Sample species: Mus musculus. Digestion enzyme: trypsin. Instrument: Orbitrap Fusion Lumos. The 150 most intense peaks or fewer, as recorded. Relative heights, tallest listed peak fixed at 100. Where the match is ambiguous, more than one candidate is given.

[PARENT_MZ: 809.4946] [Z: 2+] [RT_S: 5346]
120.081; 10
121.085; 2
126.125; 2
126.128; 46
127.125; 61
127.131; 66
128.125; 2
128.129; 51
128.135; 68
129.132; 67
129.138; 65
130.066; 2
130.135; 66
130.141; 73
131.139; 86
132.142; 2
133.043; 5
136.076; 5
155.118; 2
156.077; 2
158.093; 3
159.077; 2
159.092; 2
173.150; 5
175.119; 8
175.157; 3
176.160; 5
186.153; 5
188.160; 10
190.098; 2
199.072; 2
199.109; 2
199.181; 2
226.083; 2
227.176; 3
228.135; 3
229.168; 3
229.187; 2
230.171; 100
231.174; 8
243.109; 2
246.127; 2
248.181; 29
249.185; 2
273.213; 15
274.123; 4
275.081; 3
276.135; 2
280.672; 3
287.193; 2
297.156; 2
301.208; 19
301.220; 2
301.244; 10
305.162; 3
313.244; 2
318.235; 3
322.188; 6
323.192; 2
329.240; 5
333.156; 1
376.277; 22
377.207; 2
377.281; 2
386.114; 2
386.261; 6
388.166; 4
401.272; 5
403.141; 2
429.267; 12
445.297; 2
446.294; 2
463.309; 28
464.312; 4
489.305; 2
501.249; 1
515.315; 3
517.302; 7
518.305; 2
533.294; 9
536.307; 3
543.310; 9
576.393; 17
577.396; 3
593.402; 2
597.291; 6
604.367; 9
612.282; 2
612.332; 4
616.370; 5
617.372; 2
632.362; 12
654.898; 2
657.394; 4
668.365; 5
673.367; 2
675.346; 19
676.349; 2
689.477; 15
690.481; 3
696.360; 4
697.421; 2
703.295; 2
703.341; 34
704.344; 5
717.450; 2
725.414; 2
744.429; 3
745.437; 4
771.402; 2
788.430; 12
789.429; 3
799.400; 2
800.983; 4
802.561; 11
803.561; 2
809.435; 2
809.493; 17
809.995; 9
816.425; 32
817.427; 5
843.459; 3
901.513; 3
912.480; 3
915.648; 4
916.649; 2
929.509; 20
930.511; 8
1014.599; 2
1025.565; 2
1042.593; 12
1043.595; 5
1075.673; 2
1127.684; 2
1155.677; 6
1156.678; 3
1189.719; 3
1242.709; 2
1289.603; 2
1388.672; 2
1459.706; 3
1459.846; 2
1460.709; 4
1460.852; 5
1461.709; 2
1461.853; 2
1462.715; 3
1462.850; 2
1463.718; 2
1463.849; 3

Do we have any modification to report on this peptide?
Yes - a TMT 6/10/11-plex tag on the N-terminus, carbamidomethylation on C4 and a TMT 6/10/11-plex tag on K10.

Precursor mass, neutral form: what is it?
1616.975 Da. Working: subtract the proton mass 1.00728 from the m/z, then multiply by 2.

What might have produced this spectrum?
[TMT6plex]-AQNC[Carbamidomethyl]IILLSK[TMT6plex]
ID confidence: 99%
Runners-up: nothing close

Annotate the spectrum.
126.125  tag reporter
126.128  tag reporter
127.125  tag reporter
127.131  tag reporter
128.125  tag reporter
128.129  tag reporter
128.135  tag reporter
129.132  tag reporter
129.138  tag reporter
130.135  tag reporter
130.141  tag reporter
131.139  tag reporter
132.142  tag reporter isotope
133.043  immonium C(cam)
230.171  cleaved tag
231.174  cleaved tag isotope
273.213  a1
301.208  b1
376.277  y1
377.281  y1 isotope
388.166  int. NC[Carbamidomethyl]I
401.272  a2
403.141  int. QNC[Carbamidomethyl]
429.267  b2
445.297  y2-H2O
463.309  y2
464.312  y2 isotope
501.249  int. NC[Carbamidomethyl]II
515.315  a3
543.310  b3
576.393  y3
577.396  y3 isotope
675.346  a4
676.349  a4 isotope
689.477  y4
690.481  y4 isotope
703.341  b4
704.344  b4 isotope
788.430  a5
789.429  a5 isotope
799.400  b5-NH3
800.983  precursor-NH3^2+
802.561  y5
803.561  y5 isotope
809.493  precursor^2+
809.995  precursor^2+ isotope
816.425  b5
817.427  b5 isotope
901.513  a6
912.480  b6-NH3
915.648  y6
916.649  y6 isotope
929.509  b6
930.511  b6 isotope
1014.599  a7
1025.565  b7-NH3
1042.593  b7
1043.595  b7 isotope
1075.673  y7
1127.684  a8
1155.677  b8
1156.678  b8 isotope
1189.719  y8
1242.709  b9